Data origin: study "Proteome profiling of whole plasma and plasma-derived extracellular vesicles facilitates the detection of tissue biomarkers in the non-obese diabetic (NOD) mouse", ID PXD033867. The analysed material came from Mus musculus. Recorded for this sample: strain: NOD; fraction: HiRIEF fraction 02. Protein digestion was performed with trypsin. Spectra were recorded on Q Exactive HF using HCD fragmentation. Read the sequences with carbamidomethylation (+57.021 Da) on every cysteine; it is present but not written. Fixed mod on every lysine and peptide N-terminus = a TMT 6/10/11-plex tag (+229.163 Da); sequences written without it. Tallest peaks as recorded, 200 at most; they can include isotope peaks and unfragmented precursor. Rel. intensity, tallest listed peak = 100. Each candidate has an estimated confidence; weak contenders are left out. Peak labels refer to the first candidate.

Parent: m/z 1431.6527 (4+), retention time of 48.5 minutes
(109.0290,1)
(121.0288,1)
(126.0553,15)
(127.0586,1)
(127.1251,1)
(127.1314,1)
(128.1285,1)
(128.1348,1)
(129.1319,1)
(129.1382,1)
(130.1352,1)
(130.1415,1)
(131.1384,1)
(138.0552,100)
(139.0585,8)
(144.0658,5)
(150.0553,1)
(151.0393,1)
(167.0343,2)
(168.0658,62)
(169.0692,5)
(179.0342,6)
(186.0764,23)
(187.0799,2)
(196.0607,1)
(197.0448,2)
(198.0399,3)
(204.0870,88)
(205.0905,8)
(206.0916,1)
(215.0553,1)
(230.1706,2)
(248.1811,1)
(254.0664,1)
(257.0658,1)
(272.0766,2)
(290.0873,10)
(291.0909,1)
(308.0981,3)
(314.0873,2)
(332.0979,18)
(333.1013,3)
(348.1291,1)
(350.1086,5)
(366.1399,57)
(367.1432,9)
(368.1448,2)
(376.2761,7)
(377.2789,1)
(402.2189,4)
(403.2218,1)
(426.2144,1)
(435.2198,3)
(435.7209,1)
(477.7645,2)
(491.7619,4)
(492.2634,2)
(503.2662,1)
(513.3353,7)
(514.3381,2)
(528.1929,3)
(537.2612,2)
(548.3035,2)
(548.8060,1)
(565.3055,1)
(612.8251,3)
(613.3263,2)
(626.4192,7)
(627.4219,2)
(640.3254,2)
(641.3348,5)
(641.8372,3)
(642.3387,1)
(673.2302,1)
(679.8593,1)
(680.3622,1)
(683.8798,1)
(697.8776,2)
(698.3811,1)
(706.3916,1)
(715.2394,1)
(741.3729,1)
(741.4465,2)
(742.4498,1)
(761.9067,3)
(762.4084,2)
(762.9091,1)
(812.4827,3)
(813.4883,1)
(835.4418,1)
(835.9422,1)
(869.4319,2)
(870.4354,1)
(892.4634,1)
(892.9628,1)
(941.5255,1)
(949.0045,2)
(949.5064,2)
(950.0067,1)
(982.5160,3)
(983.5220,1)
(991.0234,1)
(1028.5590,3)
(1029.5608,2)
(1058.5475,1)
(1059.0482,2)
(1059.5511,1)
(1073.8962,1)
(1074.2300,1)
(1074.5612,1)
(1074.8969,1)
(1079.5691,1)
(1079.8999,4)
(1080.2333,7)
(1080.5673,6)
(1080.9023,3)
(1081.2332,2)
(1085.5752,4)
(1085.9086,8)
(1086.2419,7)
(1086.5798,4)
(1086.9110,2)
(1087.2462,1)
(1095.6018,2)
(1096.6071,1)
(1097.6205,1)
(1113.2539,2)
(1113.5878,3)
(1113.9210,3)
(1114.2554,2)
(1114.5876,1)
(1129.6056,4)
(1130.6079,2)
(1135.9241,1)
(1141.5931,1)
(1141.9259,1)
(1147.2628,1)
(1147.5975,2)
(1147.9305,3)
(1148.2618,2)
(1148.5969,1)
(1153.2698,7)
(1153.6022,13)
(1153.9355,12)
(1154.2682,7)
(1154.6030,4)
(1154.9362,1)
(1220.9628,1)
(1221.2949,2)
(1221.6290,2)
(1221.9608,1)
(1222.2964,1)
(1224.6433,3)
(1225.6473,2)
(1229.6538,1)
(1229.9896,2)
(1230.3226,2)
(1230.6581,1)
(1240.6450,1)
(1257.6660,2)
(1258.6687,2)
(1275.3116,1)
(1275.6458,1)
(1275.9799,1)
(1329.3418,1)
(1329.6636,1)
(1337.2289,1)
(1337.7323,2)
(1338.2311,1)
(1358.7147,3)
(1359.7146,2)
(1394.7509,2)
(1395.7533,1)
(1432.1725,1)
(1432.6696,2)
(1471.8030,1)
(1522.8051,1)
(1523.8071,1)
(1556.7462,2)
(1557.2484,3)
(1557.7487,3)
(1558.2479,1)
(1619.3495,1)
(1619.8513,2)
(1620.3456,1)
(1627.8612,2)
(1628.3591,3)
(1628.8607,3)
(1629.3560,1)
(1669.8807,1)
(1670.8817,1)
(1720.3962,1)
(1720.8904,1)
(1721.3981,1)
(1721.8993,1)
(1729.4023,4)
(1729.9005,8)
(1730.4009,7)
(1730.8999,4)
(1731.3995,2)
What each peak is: reporter ion 127.1251; reporter ion 127.1314; reporter ion 128.1285; reporter ion 128.1348; reporter ion 129.1319; reporter ion 129.1382; reporter ion 130.1352; reporter ion 130.1415; reporter ion 131.1384; HexNAc fragment 138.0552; HexNAc fragment 13C 139.0585; HexNAc fragment 144.0658; HexNAc-2H2O 168.0658; HexNAc-2H2O 13C 169.0692; HexNAc-H2O 186.0764; HexNAc-H2O 13C 187.0799; HexNAc 204.0870; HexNAc 13C 205.0905; HexNAc 13C2 206.0916; intact tag 230.1706; HexHexNAc 366.1399; HexHexNAc 13C 367.1432; HexHexNAc 13C2 368.1448; y1+ 376.2761; y1+ 13C 377.2789; b2+ 402.2189; b2+ 13C 403.2218; b6++ 435.2198; b6++ 13C 435.7209; b7++ 491.7619; b7++ 13C 492.2634; y2+ 513.3353; y2+ 13C 514.3381; Hex2HexNAc 528.1929; b8++ 548.3035; b8++ 13C 548.8060; b9++ 612.8251; b9++ 13C 613.3263; y3+ 626.4192; y3+ 13C 627.4219; b4+ 640.3254; b10++ 641.3348; b10++ 13C 641.8372; b10++ 13C2 642.3387; y10++ 679.8593; y10++ 13C 680.3622; b11++ 697.8776; b11++ 13C 698.3811; b5+ 741.3729; y4+ 741.4465; y4+ 13C 742.4498; b12++ 761.9067; b12++ 13C 762.4084; b12++ 13C2 762.9091; y5+ 812.4827; y5+ 13C 813.4883; b13++ 835.4418; b13++ 13C 835.9422; b6+ 869.4319; b6+ 13C 870.4354; b14++ 892.4634; b14++ 13C 892.9628; y6+ 941.5255; b15++ 949.0045; b15++ 13C 949.5064; b15++ 13C2 950.0067; b7+ 982.5160; b7+ 13C 983.5220; y7+ 1028.5590; y7+ 13C 1029.5608; Y0+++ 1085.5752; Y0+++ 13C 1085.9086; Y0+++ 13C2 1086.2419; Y0+++ 13C3 1086.5798; b8+ 1095.6018; b8+ 13C 1096.6071; y8+ 1129.6056; y8+ 13C 1130.6079; Y1+++ 1153.2698; Y1+++ 13C 1153.6022; Y1+++ 13C2 1153.9355; Y1+++ 13C3 1154.2682; Y2+++ 1220.9628; Y2+++ 13C 1221.2949; Y2+++ 13C2 1221.6290; Y2+++ 13C3 1221.9608; b9+ 1224.6433; b9+ 13C 1225.6473; y9+ 1257.6660; y9+ 13C 1258.6687; y10+ 1358.7147; y10+ 13C 1359.7146; b11+ 1394.7509; b11+ 13C 1395.7533; b12+ 1522.8051; b12+ 13C 1523.8071; Y0++ 1627.8612; Y0++ 13C 1628.3591; Y0++ 13C2 1628.8607; Y0++ 13C3 1629.3560; b13+ 1669.8807; b13+ 13C 1670.8817; Y1++ 1729.4023; Y1++ 13C 1729.9005; Y1++ 13C2 1730.4009; Y1++ 13C3 1730.8999
Best match: GDTHTQILEGLQFNLTQTSEADIHK plus an N-glycan near 2467 Da; its composition is open, taking the precursor as the M+2 isotope peak
Conf.: 90%
Observed mass: 5722.582 Da